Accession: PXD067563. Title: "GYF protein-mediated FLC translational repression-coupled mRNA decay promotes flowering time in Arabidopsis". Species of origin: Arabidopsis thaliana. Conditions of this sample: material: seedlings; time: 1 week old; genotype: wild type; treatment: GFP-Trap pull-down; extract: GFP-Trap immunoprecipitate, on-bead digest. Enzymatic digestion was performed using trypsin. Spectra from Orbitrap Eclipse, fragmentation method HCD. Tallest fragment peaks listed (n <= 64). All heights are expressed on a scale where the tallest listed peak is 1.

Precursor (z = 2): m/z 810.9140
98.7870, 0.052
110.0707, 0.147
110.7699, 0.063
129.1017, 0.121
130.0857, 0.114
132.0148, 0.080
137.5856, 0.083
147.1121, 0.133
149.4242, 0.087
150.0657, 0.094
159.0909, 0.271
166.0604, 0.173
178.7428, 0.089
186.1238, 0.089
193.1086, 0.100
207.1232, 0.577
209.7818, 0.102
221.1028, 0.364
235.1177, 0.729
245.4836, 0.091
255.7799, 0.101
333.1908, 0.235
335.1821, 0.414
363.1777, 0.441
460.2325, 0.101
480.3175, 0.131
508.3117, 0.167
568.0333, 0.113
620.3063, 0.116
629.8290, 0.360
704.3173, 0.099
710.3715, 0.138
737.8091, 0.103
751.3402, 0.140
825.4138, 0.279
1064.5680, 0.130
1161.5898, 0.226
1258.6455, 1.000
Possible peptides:
1. GAPHPPSLLMADTWK 90%
Molecular formula: C74H113N19O20S; Monoisotopic mass: 1619.8130 Da; Explained intensity: 67%; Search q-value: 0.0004; Measured neutral mass: 1619.813 Da; Order taken from the database: G1-H4, P6-L9, A11-T13
Fragment matches:
98.7870, 0.052 = ?
110.0707, 0.147 = imm(H)
110.7699, 0.063 = ?
129.1017, 0.121 = y1-H2O
130.0857, 0.114 = y1-NH3
132.0148, 0.080 = ?
137.5856, 0.083 = ?
147.1121, 0.133 = y1
149.4242, 0.087 = ?
150.0657, 0.094 = ?
159.0909, 0.271 = imm(W)
166.0604, 0.173 = ?
178.7428, 0.089 = ?
186.1238, 0.089 = ?
193.1086, 0.100 = ?
207.1232, 0.577 = int PH-CO
209.7818, 0.102 = ?
221.1028, 0.364 = ?
235.1177, 0.729 = int PH
245.4836, 0.091 = ?
255.7799, 0.101 = ?
333.1908, 0.235 = y2
335.1821, 0.414 = a4
363.1777, 0.441 = b4
460.2325, 0.101 = b5
480.3175, 0.131 = ?
508.3117, 0.167 = int PPSLL
568.0333, 0.113 = ?
620.3063, 0.116 = y5
629.8290, 0.360 = y11++
704.3173, 0.099 = ?
710.3715, 0.138 = ?
737.8091, 0.103 = ?
751.3402, 0.140 = y6
825.4138, 0.279 = ?
1064.5680, 0.130 = ?
1161.5898, 0.226 = y10
1258.6455, 1.000 = y11